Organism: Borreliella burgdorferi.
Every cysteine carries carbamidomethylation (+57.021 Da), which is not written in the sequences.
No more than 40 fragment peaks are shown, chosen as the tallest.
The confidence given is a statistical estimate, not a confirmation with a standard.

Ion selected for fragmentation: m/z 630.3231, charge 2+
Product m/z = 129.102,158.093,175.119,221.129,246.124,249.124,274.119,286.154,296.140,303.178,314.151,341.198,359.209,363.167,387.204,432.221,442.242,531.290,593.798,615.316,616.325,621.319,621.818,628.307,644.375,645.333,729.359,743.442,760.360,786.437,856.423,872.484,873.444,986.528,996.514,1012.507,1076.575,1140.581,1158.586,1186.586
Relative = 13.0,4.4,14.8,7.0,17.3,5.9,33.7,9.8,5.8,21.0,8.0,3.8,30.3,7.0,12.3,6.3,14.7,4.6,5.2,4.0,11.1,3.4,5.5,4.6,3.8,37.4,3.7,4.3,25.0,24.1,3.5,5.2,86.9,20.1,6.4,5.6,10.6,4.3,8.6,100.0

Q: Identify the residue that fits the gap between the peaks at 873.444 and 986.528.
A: The match is leucine or isoleucine (L/I): gap 113.084, residue mass 113.084.

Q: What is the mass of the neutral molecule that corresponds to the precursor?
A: Evaluating 2 × (m/z − 1.00728) gives 1258.632 Da.

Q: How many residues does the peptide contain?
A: Number of residues: 9.

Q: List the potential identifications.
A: CLILIY[Phospho]EKK (99%)

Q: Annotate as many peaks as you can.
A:
ion	m/z
y1-H2O	129.102
a2	246.124
b2	274.119
a3	359.209
b3	387.204
prec-H2O(2+)	621.319
y5	760.360
y6	873.444
y7	986.528

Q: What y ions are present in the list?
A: y5, y6 and y7.

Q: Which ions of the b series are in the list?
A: b2 and b3.